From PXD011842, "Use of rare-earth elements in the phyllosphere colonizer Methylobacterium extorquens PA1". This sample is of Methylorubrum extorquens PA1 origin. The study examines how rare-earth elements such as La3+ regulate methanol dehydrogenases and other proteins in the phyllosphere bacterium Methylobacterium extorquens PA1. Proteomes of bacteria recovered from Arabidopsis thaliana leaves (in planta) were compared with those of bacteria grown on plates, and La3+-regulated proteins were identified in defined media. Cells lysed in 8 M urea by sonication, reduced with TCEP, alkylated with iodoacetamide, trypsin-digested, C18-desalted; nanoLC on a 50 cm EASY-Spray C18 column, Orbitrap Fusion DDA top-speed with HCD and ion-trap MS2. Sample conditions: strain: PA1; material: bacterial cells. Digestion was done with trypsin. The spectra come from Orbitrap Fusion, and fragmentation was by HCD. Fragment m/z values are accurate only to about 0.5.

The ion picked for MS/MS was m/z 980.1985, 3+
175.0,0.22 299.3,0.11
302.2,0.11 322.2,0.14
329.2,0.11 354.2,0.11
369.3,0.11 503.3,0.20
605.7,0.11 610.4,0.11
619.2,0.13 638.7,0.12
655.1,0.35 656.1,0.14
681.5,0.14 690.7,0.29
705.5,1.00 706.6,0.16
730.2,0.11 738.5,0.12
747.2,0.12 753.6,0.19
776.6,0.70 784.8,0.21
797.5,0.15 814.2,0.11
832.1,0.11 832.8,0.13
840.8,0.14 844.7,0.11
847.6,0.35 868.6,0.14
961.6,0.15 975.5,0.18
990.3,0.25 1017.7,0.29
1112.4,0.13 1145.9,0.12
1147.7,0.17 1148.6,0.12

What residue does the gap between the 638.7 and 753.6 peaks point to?
A gap of 114.9 fits aspartate (D), residue mass 115.0.

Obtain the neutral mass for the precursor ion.
2937.574 Da, i.e. (m/z − 1.00728) × 3.

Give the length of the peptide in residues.
It contains 29 residues.

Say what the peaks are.
322.2 y2+ | 369.3 b4+ | 638.7 b6+ | 655.1 b13++ | 681.5 b14-H2O++ | 690.7 b14++ | 705.5 y6+ | 706.6 y6+ M+1 | 747.2 b15++ | 753.6 b7+ | 776.6 y7+ | 797.5 b16++ | 832.1 b17-H2O++ | 847.6 y8+ | 961.6 b19++ | 990.3 b20++ | 1017.7 y10+ | 1145.9 y11+

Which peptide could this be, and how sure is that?
AALLRLDGTDPNAALTSLQGLAAPTNAFR (confidence 0.99)

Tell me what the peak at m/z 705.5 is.
You are looking at y6+ at m/z 705.5, which corresponds to the last 6 residues (PTNAFR), charge 1+.

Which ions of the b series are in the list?
b4, b6, b7, b13, b14, b15, b16, b19 and b20.

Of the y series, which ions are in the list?
y2, y6, y7, y8, y10 and y11.